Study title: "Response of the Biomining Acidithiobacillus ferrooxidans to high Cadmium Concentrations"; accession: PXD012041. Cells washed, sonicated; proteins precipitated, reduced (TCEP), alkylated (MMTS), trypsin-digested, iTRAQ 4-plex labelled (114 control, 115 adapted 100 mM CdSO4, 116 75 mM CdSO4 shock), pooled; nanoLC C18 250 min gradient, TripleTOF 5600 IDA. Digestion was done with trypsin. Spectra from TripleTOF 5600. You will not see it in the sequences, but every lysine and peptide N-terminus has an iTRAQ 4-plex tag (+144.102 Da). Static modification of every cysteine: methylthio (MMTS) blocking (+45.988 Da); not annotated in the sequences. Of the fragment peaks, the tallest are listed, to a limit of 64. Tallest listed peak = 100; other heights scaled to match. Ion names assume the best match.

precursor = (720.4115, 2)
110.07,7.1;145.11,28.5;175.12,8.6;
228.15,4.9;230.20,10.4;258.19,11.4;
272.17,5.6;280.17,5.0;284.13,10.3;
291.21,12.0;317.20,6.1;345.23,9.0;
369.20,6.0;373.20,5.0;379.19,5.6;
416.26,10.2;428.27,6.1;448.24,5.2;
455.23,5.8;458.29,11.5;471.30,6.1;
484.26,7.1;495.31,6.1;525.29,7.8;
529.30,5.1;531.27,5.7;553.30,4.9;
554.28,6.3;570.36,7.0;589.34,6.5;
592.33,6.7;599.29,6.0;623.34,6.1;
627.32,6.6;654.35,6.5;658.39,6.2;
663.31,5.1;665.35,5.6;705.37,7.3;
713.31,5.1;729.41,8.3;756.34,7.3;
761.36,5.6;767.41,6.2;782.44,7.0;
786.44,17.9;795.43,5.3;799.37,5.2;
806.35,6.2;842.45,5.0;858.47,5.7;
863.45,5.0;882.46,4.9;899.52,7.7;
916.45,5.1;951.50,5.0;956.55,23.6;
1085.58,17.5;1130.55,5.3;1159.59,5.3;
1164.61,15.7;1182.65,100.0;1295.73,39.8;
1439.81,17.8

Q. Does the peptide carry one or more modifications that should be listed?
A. No reportable modification.

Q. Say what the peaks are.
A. y1 +R 175.12, y3 +AV 345.23, y4 +A 416.26, y6 +LE 658.39, y7 +A 729.41, y8 +G 786.44, y9 +L 899.52, y10 +G 956.55, y11 +E 1085.58, y12 +P 1182.65, b1 +L 258.19, b7 782.44, y12-H2O 1164.61, a1 230.20, prec 1439.81

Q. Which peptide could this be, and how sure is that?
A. LPEGLGALEAAVR (confidence 0.99)